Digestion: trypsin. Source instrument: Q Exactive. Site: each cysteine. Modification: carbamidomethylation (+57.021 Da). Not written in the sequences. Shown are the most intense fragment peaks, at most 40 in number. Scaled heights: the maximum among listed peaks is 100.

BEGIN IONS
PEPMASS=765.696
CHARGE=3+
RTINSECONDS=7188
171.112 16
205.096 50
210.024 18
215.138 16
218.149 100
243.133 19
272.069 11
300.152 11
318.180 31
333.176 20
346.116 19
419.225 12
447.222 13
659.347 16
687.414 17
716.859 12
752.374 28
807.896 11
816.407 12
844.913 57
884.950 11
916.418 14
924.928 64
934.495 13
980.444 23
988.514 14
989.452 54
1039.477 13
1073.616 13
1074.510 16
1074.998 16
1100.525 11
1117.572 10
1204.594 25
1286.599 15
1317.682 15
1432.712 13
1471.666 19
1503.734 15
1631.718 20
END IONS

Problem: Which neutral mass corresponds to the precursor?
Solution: (m/z − 1.00728) × 3 = 2294.066 Da.

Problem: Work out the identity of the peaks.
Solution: 218.149 [y2] | 333.176 [y3] | 687.414 [y6] | 988.514 [y8] | 1117.572 [y9] | 1204.594 [y10] | 1317.682 [y11] | 659.347 [y11²⁺] | 1432.712 [y12] | 716.859 [y12²⁺] | 1503.734 [y13] | 752.374 [y13²⁺] | 816.407 [y14²⁺] | 844.913 [y15²⁺] | 924.928 [y16²⁺] | 989.452 [y17²⁺] | 1074.510 [y19²⁺] | 205.096 [b2] | 318.180 [b3] | 447.222 [b4] | 1039.477 [b18²⁺] | 1074.998 [b19²⁺] | 1100.525 [y9-NH3] | 807.896 [y14-NH3²⁺] | 916.418 [y16-NH3²⁺] | 980.444 [y17-H2O²⁺] | 419.225 [a4] | 171.112 [internal GL] | 215.138 [internal LE-CO] | 243.133 [internal LE] | 300.152 [internal GLE] | 346.116 [internal CGQ]

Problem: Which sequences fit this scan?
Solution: FGLECGQADLSEWDRVVDAK (99%)